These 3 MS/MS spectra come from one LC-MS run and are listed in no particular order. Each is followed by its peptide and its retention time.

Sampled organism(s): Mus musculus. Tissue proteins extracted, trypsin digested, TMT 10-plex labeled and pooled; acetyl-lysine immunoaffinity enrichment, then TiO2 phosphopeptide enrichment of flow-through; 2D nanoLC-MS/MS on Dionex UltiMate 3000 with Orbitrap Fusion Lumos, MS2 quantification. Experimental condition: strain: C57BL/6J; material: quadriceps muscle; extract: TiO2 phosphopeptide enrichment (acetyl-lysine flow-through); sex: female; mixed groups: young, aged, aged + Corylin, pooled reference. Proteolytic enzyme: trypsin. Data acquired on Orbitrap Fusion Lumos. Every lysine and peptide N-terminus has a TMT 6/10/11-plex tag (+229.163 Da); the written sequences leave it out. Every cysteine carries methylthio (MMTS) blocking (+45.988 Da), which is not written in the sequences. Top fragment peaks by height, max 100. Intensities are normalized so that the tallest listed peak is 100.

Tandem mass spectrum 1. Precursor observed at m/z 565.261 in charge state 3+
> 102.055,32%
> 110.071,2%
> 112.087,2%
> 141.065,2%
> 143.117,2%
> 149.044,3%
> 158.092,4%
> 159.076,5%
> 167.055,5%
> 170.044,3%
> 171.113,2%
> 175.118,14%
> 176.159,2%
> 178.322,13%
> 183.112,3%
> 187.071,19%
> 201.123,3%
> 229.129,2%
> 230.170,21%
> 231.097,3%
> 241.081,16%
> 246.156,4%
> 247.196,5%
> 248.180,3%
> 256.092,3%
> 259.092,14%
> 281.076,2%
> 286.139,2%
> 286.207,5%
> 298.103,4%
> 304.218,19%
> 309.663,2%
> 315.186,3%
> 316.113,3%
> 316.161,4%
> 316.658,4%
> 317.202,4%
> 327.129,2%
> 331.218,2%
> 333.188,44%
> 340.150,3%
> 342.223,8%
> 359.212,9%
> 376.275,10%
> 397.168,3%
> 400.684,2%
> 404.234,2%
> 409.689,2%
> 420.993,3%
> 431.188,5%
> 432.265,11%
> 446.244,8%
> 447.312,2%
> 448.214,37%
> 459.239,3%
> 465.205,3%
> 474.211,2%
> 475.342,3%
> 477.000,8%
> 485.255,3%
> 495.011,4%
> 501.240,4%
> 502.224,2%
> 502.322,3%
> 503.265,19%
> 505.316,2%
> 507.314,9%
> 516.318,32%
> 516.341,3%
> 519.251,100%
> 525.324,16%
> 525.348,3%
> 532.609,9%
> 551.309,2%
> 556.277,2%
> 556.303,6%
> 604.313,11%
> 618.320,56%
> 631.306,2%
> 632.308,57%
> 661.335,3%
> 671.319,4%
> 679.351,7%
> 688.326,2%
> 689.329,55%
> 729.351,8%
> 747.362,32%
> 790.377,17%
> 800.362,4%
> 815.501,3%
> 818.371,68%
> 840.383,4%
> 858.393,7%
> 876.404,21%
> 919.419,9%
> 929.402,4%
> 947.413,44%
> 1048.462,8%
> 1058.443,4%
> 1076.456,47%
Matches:
1. ESGEGEEEVADSAR	high
Peaks accounted for:
102.055,immonium E
112.087,immonium R-17
141.065,internal SA-18
143.117,internal VA-28
158.092,y1-17
159.076,internal SA
171.113,internal VA
175.118,y1
187.071,internal GE
229.129,y2-17
230.170,intact tag
231.097,internal EE-28
241.081,internal EE-18
246.156,y2
259.092,internal EE
286.139,internal VAD
298.103,internal EGE-18
309.663,y6(2+)
316.113,internal EGE
316.161,y3-17
331.218,a1
333.188,y3
359.212,b1
431.188,y4-17
446.244,b2
448.214,y4
485.255,b3-18
501.240,y5-18
502.224,y5-17
503.265,b3
519.251,y5
604.313,a4
618.320,y6
632.308,b4
661.335,a5
671.319,b5-18
689.329,b5
729.351,y7-18
747.362,y7
790.377,a6
800.362,b6-18
818.371,b6
858.393,y8-18
876.404,y8
919.419,a7
929.402,b7-18
947.413,b7
1048.462,a8
1058.443,b8-18
1076.456,b8
Recorded at 23.0 min

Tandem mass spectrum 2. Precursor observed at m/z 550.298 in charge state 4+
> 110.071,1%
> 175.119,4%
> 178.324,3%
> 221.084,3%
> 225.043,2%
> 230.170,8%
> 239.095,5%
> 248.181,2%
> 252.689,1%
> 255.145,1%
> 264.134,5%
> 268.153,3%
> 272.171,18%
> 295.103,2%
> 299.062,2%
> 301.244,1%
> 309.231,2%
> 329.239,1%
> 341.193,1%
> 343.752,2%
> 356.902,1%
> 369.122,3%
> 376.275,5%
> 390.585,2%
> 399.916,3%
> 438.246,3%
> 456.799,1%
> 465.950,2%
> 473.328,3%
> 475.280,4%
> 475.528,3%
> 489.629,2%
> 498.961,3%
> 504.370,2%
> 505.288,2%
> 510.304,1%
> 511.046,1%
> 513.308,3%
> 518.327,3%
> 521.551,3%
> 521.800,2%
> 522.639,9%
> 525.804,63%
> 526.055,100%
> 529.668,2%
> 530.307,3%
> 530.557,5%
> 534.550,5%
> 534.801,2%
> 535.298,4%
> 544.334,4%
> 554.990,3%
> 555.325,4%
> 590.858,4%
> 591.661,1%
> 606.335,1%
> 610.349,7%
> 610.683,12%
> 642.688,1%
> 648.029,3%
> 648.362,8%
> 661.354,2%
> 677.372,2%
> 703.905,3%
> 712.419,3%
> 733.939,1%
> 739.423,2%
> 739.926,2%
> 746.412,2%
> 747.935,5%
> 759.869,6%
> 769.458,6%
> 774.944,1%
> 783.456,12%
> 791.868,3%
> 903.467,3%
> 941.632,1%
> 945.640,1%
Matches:
1. VKPEREPEAAPPS[Phospho]PR	high
Peaks accounted for:
175.119,y1
230.170,intact tag
255.145,y2-17
268.153,y5-98(2+)
272.171,y2
301.244,a1
329.239,b1
341.193,y3-98
343.752,b2(2+)
356.902,b5(3+)
399.916,b6(3+)
438.246,y4-98
456.799,b4(2+)
475.280,b8(3+)
498.961,b9(3+)
522.639,b10(3+)
525.804,precursor-98(4+)
526.055,precursor-98(4+) 13C
535.298,y5-98
554.990,b11(3+)
555.325,b11(3+) 13C
590.858,b6-17(2+)
606.335,y6-98
677.372,y7-98
703.905,b8-17(2+)
712.419,b8(2+)
739.423,b9-17(2+)
739.926,b9-17(2+) 13C
747.935,b9(2+)
774.944,b10-17(2+)
783.456,b10(2+)
903.467,y9-98
Recorded at 26.4 min

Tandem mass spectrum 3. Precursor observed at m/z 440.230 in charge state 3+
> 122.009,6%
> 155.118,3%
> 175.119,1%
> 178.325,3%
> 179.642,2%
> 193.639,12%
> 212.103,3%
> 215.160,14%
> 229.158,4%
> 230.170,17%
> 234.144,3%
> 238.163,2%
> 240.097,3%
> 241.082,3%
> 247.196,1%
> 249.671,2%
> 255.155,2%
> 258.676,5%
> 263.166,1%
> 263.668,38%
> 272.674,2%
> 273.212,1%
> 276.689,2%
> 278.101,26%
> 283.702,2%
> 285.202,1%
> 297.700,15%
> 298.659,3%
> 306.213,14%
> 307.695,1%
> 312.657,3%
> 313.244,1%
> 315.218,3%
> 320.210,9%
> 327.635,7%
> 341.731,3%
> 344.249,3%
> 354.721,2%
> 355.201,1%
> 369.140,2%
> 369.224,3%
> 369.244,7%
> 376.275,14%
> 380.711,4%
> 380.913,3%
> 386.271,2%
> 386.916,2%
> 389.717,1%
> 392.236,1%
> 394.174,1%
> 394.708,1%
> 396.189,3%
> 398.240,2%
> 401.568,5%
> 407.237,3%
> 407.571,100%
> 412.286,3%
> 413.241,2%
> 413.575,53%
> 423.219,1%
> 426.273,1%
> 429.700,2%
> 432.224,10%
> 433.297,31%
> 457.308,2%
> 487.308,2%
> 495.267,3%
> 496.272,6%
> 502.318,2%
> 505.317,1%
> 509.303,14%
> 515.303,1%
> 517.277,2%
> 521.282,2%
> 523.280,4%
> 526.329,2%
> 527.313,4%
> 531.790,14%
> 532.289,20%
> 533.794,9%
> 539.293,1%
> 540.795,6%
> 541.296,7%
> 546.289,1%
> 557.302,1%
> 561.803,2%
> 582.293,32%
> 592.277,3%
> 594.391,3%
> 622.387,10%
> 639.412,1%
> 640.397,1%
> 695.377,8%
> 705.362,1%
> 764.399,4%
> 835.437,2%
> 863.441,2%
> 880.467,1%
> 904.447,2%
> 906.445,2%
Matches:
1. RAS[Phospho]LCGK	high
Peaks accounted for:
193.639,b1(2+)
229.158,b2(2+)
230.170,intact tag
263.668,b3-98(2+)
312.657,b3(2+)
320.210,b4-98(2+)
376.275,y1
386.271,b1
394.708,b5-98(2+)
407.571,precursor-98(3+)
423.219,b6-98(2+)
433.297,y2
457.308,b2
526.329,b3-98
582.293,y3
639.412,b4-98
695.377,y4
764.399,y5-98
835.437,y6-98
Recorded at 40.2 min